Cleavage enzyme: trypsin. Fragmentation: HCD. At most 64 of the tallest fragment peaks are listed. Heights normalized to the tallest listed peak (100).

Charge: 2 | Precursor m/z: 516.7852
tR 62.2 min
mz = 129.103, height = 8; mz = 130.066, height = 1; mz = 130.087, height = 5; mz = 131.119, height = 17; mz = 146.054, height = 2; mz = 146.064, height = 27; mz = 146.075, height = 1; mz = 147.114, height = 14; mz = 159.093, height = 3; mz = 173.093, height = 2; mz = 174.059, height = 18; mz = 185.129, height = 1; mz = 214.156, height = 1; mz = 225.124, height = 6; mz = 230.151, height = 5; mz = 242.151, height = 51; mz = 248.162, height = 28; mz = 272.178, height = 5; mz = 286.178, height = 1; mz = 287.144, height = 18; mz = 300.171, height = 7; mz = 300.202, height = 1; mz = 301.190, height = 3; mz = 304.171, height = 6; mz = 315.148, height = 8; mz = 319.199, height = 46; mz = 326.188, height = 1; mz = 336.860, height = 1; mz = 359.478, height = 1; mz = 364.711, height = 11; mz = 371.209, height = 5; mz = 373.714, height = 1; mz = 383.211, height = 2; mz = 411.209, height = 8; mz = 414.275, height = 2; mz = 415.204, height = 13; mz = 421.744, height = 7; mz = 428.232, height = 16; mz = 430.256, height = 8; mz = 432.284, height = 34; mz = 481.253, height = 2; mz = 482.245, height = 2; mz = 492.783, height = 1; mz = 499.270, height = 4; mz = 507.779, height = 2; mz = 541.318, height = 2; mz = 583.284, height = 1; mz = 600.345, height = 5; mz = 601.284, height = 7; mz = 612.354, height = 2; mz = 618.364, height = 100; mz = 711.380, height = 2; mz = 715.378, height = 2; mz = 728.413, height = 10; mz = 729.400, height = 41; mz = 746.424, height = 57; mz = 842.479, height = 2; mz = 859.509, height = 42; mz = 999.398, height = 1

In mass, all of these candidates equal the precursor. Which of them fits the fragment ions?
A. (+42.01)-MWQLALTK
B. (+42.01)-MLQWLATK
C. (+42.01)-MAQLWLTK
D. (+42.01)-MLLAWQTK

B: (+42.01)-MLQWLATK. Totals of matched b and y ions: 7 for A, 13 for B, 5 for C and 8 for D.

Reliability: confident
Identified fragments: 129.10 y1-H2O; 130.09 y1-NH3; 146.06 a1; 147.11 y1; 159.09 immonium W; 173.09 int(AT); 174.06 b1; 185.13 int(LA); 214.16 int(LQ-CO); 230.15 y2-H2O; 242.15 int(LQ); 248.16 y2; 272.18 int(WL-CO); 286.18 int(LAT); 287.14 b2; 300.17 int(WL); 301.19 y3-H2O; 315.15 int(QW); 319.20 y3; 364.71 y6-H2O(2+); 371.21 int(WLA); 373.71 y6(2+); 414.28 y4-H2O; 415.20 b3; 421.74 y7-NH3(2+); 428.23 int(LQW); 430.26 y7(2+); 432.28 y4; 499.27 int(QWLA); 507.78 precursor-H2O(2+); 541.32 int(LQWL); 601.28 b4; 618.36 y5; 728.41 y6-H2O; 729.40 y6-NH3; 746.42 y6; 842.48 y7-NH3; 859.51 y7